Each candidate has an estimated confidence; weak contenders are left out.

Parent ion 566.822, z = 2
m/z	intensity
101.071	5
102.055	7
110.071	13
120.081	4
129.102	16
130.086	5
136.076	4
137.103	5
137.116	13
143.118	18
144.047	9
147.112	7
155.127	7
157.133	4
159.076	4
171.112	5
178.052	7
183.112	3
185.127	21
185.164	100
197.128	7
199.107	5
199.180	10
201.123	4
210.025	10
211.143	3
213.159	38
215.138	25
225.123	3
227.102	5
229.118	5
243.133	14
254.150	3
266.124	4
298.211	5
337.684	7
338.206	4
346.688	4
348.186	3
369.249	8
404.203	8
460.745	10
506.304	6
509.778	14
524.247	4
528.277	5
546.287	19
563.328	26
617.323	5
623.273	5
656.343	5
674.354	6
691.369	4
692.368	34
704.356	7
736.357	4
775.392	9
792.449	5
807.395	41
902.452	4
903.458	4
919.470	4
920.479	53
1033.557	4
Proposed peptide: VILDEGHAIR[Label:13C(6)15N(4)], probability 99%
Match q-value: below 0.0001
Protein match: Helicase-like transcription factor (HLTF, Q14527)
Position in protein: 554-563
Protein's organism: Homo sapiens
Precursor neutral mass: 1131.629 Da
Stretches of unproven order: none
Peaks accounted for:
102.055  imm. E
110.071  imm. H
185.127  y1
185.164  a2
201.123  LD-CO internal
213.159  b2
229.118  LD internal
266.124  GHA internal
298.211  y2
337.684  y6-H2O²⁺
346.688  y6²⁺
369.249  y3
404.203  y7²⁺
460.745  y8²⁺
506.304  y4
563.328  y5
674.354  y6-H2O
692.368  y6
807.395  y7
903.458  y8-NH3
920.479  y8
1033.557  y9

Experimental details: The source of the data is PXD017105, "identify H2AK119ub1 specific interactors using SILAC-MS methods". The sample was prepared from Homo sapiens. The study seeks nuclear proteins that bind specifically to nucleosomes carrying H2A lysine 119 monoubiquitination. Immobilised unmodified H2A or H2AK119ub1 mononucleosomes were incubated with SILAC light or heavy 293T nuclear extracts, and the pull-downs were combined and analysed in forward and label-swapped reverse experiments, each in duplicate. Sample conditions: strain: HEK293T; material: nuclear extract pull-down; extract: mononucleosome pull-down, in-gel digest; bait: H2AK119ub1 mononucleosome and unmodified H2A mononucleosome mixed. Digestion protease: trypsin. MS instrument: Q Exactive | fragmentation: HCD.